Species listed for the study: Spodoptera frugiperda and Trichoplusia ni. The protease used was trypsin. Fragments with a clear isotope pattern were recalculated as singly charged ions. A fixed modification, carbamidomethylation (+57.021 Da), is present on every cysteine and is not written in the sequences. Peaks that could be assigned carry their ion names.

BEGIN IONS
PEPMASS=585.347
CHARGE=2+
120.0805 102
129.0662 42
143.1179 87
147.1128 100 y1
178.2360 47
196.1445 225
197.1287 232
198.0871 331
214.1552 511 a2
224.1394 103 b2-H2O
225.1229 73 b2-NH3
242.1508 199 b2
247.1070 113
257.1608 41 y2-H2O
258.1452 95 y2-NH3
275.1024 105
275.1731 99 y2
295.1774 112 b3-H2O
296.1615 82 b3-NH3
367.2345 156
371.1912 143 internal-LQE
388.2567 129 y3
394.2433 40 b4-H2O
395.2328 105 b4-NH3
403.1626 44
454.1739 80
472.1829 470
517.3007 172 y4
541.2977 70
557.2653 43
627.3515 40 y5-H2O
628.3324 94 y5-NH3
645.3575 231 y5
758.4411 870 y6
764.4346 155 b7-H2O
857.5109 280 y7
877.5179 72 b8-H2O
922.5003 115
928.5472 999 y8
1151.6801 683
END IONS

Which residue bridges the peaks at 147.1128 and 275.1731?
The residue mass of glutamine (Q) is 128.0586, which matches the gap of 128.0603.

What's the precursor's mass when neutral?
Evaluating 2 × (m/z − 1.00728) gives 1168.679 Da.

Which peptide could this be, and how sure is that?
QIAVLQELQK [99%]

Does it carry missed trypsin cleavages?
Count: 0.

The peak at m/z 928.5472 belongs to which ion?
The peak at m/z 928.5472 comes from y8, that is, the last 8 residues (AVLQELQK), charge 1+.